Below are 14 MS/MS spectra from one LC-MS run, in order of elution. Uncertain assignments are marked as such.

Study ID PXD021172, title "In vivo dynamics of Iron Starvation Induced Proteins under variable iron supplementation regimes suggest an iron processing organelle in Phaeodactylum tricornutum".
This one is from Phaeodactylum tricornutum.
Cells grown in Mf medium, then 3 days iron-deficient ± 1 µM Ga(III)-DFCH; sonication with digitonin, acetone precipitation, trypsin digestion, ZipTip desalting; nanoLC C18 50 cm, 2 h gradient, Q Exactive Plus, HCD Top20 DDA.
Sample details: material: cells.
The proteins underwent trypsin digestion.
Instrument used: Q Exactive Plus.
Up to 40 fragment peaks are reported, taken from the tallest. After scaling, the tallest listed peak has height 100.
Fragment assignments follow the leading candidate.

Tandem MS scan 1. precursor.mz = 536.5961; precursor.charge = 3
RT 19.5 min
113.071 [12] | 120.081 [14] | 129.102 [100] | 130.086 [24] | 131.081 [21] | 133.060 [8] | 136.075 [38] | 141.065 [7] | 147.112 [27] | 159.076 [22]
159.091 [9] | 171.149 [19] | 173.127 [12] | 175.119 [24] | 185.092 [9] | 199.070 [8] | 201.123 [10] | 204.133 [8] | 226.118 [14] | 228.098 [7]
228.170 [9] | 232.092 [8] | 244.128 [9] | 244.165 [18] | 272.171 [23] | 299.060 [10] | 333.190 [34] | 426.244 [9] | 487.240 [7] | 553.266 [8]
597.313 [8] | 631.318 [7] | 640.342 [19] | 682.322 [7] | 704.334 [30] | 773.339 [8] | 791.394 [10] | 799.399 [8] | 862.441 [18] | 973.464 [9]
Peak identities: -
Top hit: no reliable match

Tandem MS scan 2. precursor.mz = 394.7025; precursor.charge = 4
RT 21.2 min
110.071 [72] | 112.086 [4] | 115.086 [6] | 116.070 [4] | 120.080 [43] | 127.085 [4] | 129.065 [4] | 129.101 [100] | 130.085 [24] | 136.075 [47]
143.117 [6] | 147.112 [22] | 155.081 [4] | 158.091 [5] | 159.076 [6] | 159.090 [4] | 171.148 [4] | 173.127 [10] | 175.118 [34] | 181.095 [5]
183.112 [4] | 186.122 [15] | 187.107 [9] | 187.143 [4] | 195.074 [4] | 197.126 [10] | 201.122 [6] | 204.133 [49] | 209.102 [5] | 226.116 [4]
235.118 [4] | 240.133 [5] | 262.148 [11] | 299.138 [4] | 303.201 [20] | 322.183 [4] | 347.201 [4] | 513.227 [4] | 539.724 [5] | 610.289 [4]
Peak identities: -
Top hit: not identified

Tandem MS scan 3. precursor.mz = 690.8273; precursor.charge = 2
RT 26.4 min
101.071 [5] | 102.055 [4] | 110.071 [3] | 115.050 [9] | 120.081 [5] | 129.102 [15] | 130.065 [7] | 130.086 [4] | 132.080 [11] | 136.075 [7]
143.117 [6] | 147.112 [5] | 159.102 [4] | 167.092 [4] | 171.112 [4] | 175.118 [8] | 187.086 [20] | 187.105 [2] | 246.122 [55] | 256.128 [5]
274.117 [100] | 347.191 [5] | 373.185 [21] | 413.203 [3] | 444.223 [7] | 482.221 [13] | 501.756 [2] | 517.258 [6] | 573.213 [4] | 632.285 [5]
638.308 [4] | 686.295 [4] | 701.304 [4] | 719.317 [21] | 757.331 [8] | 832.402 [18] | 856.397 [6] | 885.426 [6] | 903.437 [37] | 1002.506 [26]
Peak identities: -
Top hit: unknown

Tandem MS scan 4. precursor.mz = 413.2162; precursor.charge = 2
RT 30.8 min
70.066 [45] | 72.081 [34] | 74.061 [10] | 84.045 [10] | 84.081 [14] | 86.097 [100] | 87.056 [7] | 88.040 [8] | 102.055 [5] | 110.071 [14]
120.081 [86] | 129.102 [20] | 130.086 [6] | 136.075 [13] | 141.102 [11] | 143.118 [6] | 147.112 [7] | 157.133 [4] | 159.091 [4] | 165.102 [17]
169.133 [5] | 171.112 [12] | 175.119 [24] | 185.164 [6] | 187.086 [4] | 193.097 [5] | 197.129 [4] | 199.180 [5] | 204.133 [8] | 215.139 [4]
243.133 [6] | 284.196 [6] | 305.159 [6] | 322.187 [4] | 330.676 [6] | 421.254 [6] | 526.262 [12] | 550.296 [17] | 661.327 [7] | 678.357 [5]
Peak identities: -
Top hit: no peptide assigned

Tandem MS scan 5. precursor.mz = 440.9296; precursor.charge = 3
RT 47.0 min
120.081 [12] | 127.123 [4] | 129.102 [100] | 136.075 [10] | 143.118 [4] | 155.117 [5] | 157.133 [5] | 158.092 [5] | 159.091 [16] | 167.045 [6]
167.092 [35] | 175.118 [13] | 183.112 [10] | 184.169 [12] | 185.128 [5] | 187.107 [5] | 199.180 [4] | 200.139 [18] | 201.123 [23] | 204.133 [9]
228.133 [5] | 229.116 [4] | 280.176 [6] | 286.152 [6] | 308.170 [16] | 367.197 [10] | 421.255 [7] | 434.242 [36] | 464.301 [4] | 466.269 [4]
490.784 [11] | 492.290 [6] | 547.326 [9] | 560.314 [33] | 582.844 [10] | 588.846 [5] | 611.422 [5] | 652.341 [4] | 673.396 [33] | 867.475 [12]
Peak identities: -
Top hit: no confident match

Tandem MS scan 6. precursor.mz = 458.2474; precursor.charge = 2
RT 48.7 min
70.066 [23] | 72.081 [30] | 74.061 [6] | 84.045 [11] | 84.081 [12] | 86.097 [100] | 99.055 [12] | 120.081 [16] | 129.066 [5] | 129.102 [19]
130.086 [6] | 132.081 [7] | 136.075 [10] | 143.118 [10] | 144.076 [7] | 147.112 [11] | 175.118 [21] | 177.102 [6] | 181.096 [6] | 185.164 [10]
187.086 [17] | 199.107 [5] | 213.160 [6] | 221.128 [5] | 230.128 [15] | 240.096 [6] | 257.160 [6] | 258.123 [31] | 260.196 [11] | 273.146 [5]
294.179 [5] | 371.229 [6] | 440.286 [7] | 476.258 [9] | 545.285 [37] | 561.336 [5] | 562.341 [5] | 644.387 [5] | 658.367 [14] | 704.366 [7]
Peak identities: -
Top hit: unidentified

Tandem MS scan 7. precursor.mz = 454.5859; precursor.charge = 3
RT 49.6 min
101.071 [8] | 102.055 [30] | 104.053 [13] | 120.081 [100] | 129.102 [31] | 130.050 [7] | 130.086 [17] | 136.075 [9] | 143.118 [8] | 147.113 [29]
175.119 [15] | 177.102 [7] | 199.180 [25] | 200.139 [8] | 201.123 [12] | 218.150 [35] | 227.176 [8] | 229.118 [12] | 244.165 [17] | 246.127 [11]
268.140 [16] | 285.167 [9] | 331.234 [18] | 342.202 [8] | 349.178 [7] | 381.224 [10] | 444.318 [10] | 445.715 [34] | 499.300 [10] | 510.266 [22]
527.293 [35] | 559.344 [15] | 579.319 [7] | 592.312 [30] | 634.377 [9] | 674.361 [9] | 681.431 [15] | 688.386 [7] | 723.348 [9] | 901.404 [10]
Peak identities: -
Top hit: not identified

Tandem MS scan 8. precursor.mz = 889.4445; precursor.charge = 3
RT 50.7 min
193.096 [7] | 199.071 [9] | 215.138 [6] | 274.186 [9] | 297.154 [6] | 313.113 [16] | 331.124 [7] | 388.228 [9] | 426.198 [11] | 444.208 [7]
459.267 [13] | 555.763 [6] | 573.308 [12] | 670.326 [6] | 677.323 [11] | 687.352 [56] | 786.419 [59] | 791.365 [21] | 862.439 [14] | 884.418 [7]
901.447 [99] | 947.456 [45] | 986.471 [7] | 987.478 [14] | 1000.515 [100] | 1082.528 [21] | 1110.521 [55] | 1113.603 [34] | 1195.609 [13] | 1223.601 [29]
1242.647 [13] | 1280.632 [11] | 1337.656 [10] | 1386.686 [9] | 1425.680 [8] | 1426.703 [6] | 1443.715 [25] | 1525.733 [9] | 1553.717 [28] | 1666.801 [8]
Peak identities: -
Top hit: none found

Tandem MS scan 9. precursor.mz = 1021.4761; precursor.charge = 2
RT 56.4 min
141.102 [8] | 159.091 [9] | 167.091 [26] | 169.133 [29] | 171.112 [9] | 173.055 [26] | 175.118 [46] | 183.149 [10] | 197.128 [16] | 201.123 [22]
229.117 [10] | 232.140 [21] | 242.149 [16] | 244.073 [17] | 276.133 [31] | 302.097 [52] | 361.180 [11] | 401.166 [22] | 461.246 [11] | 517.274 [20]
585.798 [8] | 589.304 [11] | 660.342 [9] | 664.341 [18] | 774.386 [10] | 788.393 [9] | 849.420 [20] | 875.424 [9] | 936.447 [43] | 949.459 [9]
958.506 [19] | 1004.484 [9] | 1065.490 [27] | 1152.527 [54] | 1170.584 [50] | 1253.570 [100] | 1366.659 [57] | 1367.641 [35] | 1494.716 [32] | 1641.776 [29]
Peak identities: -
Top hit: none found

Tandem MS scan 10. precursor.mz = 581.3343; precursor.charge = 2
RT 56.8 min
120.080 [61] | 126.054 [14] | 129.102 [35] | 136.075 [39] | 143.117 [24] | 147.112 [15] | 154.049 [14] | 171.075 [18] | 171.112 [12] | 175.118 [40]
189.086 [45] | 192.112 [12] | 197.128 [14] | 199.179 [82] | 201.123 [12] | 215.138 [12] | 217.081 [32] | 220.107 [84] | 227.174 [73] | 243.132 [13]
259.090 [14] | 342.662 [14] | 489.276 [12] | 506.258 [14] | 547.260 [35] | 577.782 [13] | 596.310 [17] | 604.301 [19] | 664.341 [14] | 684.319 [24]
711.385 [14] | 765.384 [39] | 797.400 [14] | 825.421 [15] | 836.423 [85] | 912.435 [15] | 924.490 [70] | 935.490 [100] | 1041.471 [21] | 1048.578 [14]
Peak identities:
* 120.080 = immonium F
* 129.102 = y(1)-H2O
* 147.112 = y(1)
* 199.179 = a(2)
* 227.174 = b(2)
* 765.384 = y(7)
* 836.423 = y(8)
* 935.490 = y(9)
* 1048.578 = y(10)
Top hit: LIVAKNGFGDK
ID confidence: 85%
Likely interfering peptide: SEEELLEDLHGWER (3+), giving y(1) 175.118, b(2) 217.081, y(4) 547.260, y(5) 684.319, y(6) 797.400, y(8) 1041.471

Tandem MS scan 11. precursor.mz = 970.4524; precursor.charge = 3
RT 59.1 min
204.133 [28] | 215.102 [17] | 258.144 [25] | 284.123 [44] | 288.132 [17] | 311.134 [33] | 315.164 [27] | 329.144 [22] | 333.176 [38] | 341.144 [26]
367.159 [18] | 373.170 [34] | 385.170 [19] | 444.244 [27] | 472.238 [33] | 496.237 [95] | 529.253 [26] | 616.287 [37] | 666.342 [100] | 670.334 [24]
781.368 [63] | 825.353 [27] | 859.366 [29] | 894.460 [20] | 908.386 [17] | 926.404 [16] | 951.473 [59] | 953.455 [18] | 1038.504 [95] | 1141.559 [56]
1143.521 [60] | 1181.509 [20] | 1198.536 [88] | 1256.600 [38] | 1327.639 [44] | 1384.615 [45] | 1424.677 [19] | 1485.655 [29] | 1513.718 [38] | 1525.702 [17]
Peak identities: -
Top hit: unknown

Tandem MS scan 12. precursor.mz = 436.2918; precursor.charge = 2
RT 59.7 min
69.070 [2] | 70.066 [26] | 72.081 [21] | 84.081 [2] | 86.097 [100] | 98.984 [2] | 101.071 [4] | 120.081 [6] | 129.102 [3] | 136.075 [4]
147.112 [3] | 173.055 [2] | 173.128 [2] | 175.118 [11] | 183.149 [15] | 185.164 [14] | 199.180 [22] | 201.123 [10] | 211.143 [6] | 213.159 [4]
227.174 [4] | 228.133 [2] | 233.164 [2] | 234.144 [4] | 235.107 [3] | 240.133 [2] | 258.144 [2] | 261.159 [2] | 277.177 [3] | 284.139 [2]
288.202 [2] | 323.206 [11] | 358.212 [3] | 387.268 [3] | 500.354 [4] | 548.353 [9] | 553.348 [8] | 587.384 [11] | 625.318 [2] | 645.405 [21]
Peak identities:
* 70.066 = immonium P
* 86.097 = immonium L/I
* 120.081 = immonium F
* 175.118 = y(1)
* 183.149 = int. LP-CO
* 199.180 = a(2)
* 211.143 = int. LP
* 227.174 = b(2)
* 233.164 = int. IF-CO
* 261.159 = int. IF
* 288.202 = y(2)
* 323.206 = y(5)^2+
* 358.212 = int. PIF
* 548.353 = y(4)
* 645.405 = y(5)
Top hit: ILPIFLR
ID confidence: 35%

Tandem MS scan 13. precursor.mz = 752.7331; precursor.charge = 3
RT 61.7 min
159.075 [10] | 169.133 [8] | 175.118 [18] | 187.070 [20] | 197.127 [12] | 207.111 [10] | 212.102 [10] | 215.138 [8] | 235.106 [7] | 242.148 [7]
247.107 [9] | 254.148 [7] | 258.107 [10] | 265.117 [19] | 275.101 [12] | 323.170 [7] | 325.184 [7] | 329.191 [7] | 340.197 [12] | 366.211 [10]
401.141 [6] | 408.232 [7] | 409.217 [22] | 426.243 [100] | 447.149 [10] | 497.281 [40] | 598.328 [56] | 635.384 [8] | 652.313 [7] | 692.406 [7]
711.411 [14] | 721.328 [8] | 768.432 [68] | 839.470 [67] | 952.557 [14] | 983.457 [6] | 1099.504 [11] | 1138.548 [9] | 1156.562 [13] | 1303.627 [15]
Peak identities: -
Top hit: unknown

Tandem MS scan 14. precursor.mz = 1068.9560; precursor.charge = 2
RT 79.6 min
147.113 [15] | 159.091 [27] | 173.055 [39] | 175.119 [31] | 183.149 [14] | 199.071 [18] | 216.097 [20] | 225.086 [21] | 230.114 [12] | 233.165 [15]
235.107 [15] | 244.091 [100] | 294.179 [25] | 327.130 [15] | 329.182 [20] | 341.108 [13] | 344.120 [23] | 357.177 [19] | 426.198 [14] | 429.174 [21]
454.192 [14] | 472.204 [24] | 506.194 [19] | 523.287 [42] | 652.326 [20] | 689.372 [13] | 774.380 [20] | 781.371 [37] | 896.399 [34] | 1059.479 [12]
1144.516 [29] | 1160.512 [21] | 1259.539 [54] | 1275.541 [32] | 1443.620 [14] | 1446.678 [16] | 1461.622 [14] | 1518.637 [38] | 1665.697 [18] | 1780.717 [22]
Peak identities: -
Top hit: unidentified